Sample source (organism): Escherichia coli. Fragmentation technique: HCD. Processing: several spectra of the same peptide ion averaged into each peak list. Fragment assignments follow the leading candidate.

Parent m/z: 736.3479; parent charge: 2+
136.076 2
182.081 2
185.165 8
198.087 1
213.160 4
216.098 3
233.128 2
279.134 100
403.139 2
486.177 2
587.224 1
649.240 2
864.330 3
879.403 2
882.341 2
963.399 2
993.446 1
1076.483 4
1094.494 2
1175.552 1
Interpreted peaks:
y1	182.08
y2	279.13
b2	213.16
b9	879.40
b10	993.45
b11	1094.49
b11-18	1076.48
b12-18	1175.55
a2	185.17
internal NT-18	198.09
internal NT	216.10
internal C(+57.02)GAN	403.14
Imm-Y	136.08
Likeliest peptide: IVGGYTC(+57.02)GANTVPY
How sure: 0.90
Mods: carbamidomethylation on C7 | Formula: C65H98N16O21S | Theoretical neutral mass: 1470.6813 Da | Matched intensity: 90% | Cleavages seen: 6 of 13 | Order not shown by the fragments: I1-V2, G3-A9